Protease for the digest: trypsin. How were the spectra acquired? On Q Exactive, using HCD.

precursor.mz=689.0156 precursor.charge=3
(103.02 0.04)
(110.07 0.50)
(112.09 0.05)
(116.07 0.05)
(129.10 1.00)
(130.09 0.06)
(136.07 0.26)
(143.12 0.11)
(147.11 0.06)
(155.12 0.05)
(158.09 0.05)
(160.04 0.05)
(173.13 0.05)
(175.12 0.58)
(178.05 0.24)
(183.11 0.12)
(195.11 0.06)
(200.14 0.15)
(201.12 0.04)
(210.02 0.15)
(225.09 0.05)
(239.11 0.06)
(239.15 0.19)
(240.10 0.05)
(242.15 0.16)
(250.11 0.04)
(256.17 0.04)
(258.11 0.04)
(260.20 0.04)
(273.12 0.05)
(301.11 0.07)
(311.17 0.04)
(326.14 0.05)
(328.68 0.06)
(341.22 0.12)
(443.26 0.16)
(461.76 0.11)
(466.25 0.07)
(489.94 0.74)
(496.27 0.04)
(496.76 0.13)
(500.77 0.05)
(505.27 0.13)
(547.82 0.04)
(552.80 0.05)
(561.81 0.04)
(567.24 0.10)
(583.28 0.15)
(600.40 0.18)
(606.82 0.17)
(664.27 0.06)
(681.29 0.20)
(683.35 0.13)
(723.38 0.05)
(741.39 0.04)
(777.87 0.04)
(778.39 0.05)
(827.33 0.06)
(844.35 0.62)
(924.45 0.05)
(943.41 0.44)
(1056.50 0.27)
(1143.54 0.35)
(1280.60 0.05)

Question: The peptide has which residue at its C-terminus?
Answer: Arginine, written R.

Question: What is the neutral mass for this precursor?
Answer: Applying (m/z − 1.00728) × 3 yields 2064.025 Da.

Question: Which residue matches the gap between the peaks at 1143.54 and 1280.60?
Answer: Gap 137.06: histidine (H), residue mass 137.06.

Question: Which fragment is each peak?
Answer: 175.12 y1 +R; 567.24 y4 +YND; 681.29 y5 +N; 844.35 y6 +Y; 943.41 y7 +V; 1056.50 y8 +L; 1143.54 y9 +S; 1280.60 y10 +H; 200.14 b2 +KA; 461.76 b8^2; 505.27 b9^2 +S; 561.81 b10^2 +L; 158.09 y1-17; 273.12 y2-17; 664.27 y5-17; 827.33 y6-17; 924.45 y15-18^2; 183.11 b2-17; 496.27 b9-18^2; 496.76 b9-17^2; 552.80 b10-18^2; 741.39 b13-17^2; 683.35 parent-17^3; 173.13 int(VT-28); 201.12 int(VT); 225.09 int(HS); 239.11 int(TH); 240.10 int(EQ-18); 258.11 int(EQ); 326.14 int(THS); 110.07 imm(H); 112.09 imm(R-17); 136.07 imm(Y)

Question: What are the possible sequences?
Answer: KAKEQVTHSLVYNYNDR
Match probability: 0.99